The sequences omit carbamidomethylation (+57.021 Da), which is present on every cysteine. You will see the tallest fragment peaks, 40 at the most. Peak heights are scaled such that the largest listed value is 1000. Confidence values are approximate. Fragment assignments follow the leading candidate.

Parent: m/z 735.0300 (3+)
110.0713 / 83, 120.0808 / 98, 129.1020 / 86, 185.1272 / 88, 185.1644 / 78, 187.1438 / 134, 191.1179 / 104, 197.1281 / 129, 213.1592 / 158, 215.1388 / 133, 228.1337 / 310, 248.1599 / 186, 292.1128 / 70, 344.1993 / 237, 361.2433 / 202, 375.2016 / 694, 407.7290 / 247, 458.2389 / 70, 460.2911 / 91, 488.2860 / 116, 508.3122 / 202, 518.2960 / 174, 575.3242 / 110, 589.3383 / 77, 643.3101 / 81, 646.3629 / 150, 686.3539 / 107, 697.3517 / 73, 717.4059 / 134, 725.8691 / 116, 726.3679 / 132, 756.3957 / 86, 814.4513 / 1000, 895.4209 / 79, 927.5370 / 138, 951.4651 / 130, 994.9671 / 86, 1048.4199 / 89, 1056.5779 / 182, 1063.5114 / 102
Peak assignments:
y5: 575.32
y6: 646.36
y7: 717.41
y8: 814.45
y8++: 407.73
y9: 927.54
y10: 1056.58
y16++: 895.42
y18++: 994.97
b2: 215.14
b9: 1048.42
y1-H2O: 129.10
b2-H2O: 197.13
a2: 187.14
First choice: ITAQENDM[Oxidation]EVELPAAANSRK
Probability correct: 0.90
Mods: oxidation on M8
Protein match: Kinesin-like protein KIF2C (KIF2C, Q99661)
Organism: Homo sapiens
Observed mass: 2202.068 Da
Order not fixed by the main ion series: I1-T2, A3-Q4, E5-E9, A16-K20

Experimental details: Source organism: Homo sapiens. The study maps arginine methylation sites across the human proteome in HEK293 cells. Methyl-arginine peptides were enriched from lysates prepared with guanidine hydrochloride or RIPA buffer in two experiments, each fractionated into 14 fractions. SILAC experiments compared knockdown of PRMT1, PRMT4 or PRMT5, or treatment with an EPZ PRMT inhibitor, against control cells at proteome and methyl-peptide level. Sample conditions: strain: HEK293; material: cells; extract: total proteome; method: SILAC labelling; fraction: 01. Peptides were generated by digestion with trypsin. Fragmentation by HCD.